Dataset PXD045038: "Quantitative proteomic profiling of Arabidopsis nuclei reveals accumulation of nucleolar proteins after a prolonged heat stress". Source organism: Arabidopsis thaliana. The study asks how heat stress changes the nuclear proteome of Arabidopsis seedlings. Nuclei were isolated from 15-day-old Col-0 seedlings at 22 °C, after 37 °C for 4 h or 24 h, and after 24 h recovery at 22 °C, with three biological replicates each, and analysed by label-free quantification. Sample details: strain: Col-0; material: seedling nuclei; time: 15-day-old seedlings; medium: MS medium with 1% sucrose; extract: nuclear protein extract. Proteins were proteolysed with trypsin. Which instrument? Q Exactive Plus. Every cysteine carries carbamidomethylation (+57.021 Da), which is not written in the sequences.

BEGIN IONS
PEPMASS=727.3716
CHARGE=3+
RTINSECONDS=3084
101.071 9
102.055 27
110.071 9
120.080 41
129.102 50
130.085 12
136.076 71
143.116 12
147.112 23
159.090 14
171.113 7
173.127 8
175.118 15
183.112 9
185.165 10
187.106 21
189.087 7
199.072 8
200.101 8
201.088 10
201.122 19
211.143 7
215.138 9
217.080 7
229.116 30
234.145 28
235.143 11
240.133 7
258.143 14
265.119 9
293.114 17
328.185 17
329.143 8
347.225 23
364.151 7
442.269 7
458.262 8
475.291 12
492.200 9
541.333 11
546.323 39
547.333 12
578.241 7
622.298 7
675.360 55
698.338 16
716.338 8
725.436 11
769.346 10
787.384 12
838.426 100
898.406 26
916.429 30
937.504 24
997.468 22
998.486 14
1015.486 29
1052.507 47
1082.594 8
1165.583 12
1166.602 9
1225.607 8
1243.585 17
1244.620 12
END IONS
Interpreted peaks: 147.112: y1, 234.145: y2, 347.225: y3, 475.291: y4, 546.323: y5, 675.360: y6, 838.426: y7, 937.504: y8, 1052.507: y9, 1165.583: y10, 217.080: b2, 716.338: b6, 787.384: b7, 916.429: b8, 1015.486: b9, 1243.585: b11, 622.298: b11 2+, 129.102: y1-H2O, 130.085: y1-NH3, 458.262: y4-NH3, 199.072: b2-H2O, 698.338: b6-H2O, 898.406: b8-H2O, 997.468: b9-H2O, 998.486: b9-NH3, 1225.607: b11-H2O, 102.055: a1, 189.087: a2, 173.127: int. LS-CO, 183.112: int. LS-H2O, 200.101: int. AQ, 201.088: int. AE, 201.122: int. LS, 229.116: int. EV, 240.133: int. EK-H2O, 258.143: int. EK, 328.185: int. VLD, 329.143: int. EAQ, 364.151: int. YEA, 101.071: imm Q, 136.076: imm Y
Rank 1: ESEEKLAEVLDVYEAQLSK (confidence 99%)
Error: +1.5 ppm; Intensity explained: 76%; Backbone bonds with an ion: 14 of 18; Observed mass: 2179.093 Da; Order not fixed by the main ion series: E1-S2, E3-L6